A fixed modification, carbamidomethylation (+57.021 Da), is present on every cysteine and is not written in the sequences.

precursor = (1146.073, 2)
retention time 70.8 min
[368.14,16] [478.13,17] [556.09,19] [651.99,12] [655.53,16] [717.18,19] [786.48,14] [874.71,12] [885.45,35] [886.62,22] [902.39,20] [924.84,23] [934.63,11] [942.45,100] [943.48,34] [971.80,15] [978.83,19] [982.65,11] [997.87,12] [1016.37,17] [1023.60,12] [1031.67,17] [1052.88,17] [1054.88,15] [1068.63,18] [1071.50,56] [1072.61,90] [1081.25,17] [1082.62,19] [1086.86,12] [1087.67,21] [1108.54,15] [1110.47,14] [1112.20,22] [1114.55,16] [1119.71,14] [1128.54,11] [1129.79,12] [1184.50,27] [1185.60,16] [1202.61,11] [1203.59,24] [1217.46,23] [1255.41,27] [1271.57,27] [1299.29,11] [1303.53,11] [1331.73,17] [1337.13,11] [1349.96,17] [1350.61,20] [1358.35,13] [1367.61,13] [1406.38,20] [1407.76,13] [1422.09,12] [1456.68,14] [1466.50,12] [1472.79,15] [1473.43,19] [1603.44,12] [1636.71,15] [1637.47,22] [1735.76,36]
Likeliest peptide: VDDLIVYDSSIEGPANIDEAR
Probability: 0.99
PTMs: none
Elemental formula: C98H155N25O38
Monoisotopic mass: 2290.0965 Da
Explained intensity: 39%
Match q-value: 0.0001
Observed mass: 2290.131 Da
Order not fixed by the main ion series: V1-L4, P14-A15, N16-R21
Fragment assignments:
942.45 y9
1071.50 y10
1735.76 y16
885.45 y8
943.48 y9 M+1
1271.57 y12
1184.50 y11
924.84 y17^2
886.62 y8 M+1
556.09 b5
1473.43 y14
717.18 y6
655.53 b6
1185.60 y11 M+1
1636.71 y15
1456.68 y14-NH3
1358.35 y13
1202.61 b11-H2O

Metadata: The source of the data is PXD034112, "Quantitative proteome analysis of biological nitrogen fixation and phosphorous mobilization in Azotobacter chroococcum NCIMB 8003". Sample conditions: organism: Azotobacter chroococcum; strain: NCIMB 8003; material: cells. Protease used: trypsin. Setup: Orbitrap Fusion, CID. Expect fragment mass errors of up to 0.5 m/z.